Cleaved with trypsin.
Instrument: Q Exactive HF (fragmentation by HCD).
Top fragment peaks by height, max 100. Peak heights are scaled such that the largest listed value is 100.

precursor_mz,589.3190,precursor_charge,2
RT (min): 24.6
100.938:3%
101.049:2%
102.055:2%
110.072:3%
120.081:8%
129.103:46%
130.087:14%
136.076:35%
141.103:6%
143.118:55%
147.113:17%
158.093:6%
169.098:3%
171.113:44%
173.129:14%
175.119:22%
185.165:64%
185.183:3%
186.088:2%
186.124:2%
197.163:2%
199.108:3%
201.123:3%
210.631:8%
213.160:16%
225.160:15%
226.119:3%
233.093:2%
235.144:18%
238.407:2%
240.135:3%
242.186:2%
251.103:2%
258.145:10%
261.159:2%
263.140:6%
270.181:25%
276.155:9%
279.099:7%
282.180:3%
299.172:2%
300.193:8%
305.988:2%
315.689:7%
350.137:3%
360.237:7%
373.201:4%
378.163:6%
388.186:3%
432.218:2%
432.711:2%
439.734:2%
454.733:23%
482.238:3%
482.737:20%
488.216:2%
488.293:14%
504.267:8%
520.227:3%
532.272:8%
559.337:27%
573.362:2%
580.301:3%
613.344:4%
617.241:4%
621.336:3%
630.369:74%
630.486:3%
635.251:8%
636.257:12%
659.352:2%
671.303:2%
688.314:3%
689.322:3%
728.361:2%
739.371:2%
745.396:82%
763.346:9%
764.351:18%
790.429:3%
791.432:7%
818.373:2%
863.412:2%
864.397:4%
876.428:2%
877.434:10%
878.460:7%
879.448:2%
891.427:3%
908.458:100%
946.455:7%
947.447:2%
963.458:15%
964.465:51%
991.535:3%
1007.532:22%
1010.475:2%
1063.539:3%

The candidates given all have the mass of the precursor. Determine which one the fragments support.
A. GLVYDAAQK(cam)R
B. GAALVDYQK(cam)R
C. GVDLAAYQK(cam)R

GLVYDAAQK(cam)R, option A. The number of matched b and y ions is 14 for A, 3 for B and 3 for C.

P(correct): 0.90
Fragment ions:
* 908.458 = y7
* 745.396 = y6
* 630.369 = y5
* 185.165 = int. LV-CO
* 143.118 = a2
* 171.113 = b2
* 136.076 = imm(Y)
* 559.337 = y4
* 270.181 = b3
* 454.733 = y7++
* 1007.532 = y8
* 175.119 = y1
* 235.144 = int. VY-CO
* 213.160 = int. LV
* 488.293 = y3
* 504.267 = y8++
* 315.689 = y5++
* 279.099 = int. YD
* 360.237 = y2
* 263.140 = int. VY
* 158.093 = y1-NH3
* 378.163 = int. VYD
* 613.344 = y5-NH3
* 373.201 = y6++
* 891.427 = y7-NH3
* 350.137 = int. YDA
* 251.103 = int. YD-CO
* 242.186 = a3